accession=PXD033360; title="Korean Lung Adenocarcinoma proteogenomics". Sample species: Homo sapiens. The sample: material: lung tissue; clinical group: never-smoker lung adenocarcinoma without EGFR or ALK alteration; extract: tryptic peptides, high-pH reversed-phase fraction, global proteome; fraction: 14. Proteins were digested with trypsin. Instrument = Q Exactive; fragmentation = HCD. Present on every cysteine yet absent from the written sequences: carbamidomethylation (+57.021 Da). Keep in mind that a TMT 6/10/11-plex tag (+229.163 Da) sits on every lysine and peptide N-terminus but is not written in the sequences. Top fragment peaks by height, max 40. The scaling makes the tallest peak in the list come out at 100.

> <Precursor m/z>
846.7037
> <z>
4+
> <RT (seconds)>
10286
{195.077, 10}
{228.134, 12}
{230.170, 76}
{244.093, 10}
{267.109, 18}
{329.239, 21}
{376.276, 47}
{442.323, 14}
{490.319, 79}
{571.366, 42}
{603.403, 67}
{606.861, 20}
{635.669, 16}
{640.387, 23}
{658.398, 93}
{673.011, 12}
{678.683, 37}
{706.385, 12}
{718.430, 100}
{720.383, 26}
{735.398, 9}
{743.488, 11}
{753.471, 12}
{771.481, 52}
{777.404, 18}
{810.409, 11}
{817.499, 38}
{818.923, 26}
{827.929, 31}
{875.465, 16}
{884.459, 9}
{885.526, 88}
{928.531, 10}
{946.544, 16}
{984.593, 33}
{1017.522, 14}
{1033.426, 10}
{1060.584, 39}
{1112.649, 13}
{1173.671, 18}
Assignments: [(228.134, "int IN"), (230.170, "cleaved tag"), (244.093, "int EN"), (267.109, "int HE"), (329.239, "b1"), (376.276, "y1"), (442.323, "b2"), (490.319, "y2"), (571.366, "b3"), (603.403, "y3"), (640.387, "b4-H2O"), (658.398, "b4"), (718.430, "y4"), (743.488, "a5"), (753.471, "b5-H2O"), (771.481, "b5"), (817.499, "y5"), (885.526, "b6"), (928.531, "y6-H2O"), (946.544, "y6"), (984.593, "b7"), (1060.584, "y7"), (1112.649, "b8"), (1173.671, "y8")]
Shortlist:
#1 VLESINVQM(ox)DENTLHEILNEVDLNK 99%
Modifications: oxidation on M9
Calculated monoisotopic mass: 3382.7696 Da
Precursor error: +4.8 ppm
Intensity explained: 77%
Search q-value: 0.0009
Taxon: Homo sapiens